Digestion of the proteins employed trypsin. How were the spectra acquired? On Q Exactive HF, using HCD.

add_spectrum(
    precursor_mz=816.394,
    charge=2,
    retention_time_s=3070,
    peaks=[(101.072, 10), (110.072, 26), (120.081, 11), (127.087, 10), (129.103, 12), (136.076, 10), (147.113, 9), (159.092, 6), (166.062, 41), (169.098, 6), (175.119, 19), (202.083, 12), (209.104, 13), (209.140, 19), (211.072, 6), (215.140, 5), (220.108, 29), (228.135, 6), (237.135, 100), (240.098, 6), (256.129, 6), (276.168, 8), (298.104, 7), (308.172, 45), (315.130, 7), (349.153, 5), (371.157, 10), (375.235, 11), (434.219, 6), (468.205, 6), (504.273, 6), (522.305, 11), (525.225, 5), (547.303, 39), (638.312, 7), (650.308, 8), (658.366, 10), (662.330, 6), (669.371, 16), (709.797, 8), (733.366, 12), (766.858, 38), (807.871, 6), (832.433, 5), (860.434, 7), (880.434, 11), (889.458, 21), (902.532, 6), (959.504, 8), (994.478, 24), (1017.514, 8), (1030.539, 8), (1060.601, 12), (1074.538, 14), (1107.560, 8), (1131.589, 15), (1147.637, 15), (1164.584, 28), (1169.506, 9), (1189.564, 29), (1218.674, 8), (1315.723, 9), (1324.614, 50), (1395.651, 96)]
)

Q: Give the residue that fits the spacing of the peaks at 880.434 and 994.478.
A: The match is asparagine (N): gap 114.044, residue mass 114.043.

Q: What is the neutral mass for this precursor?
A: Neutral mass = 2 × (m/z − 1.00728) = 1630.773 Da.

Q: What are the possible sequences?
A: VHAC[Carbamidomethyl]GLNFADLMQR (secure)

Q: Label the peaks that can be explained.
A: 175.119 (y1), 434.219 (y3), 547.303 (y4), 662.330 (y5), 733.366 (y6), 880.434 (y7), 994.478 (y8), 1107.560 (y9), 1164.584 (y10), 1324.614 (y11), 1395.651 (y12), 766.858 (y13++), 237.135 (b2), 308.172 (b3), 468.205 (b4), 525.225 (b5), 638.312 (b6), 209.140 (a2), 209.104 (HA internal), 228.135 (LN internal), 101.072 (imm(Q)), 110.072 (imm(H)), 120.081 (imm(F))

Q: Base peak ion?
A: It is b2 at m/z 237.135: the first 2 residues (VH), charge 1+.

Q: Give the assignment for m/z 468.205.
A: m/z 468.205 represents b4, namely the first 4 residues (VHAC), charge 1+.

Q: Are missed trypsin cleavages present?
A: It has none.

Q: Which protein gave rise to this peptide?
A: Synaptic vesicle membrane protein VAT-1 homolog (LOC116295166, A0A6P8I1L8, Actinia tenebrosa), residues 73 to 86.